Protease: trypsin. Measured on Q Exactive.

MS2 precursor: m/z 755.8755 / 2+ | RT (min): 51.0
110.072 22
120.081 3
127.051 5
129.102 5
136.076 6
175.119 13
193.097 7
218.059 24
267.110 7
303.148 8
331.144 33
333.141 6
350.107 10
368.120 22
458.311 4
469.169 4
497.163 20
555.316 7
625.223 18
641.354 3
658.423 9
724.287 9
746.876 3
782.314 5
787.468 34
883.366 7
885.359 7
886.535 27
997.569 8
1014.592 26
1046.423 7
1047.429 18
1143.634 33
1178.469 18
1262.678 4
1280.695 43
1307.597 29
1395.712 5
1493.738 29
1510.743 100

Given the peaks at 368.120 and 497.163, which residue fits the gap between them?
The gap equals 129.043 and corresponds to glutamate (E), which has a residue mass of 129.043.

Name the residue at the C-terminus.
R, that is, arginine.

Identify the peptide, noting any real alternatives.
{"DDHEQVETVALVR": "99%"}

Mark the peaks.
Imm-H	110.072
y1	175.119
internal HE	267.110
b3-H2O	350.107
b3	368.120
y4	458.311
a4	469.169
b4	497.163
b5	625.223
y6	658.423
b6	724.287
p-H2O++	746.876
y7	787.468
y8	886.535
y9-NH3	997.569
y9	1014.592
y10	1143.634
y11-H2O	1262.678
y11	1280.695
y12	1395.712
p	1510.743
Another precursor seems to contribute: C(cam)GIMYTTC(cam)DC(cam)VK (2+, m/z 754.30): b2 218.059, b3 331.144, y6 782.314, y7 883.366, y8 1046.423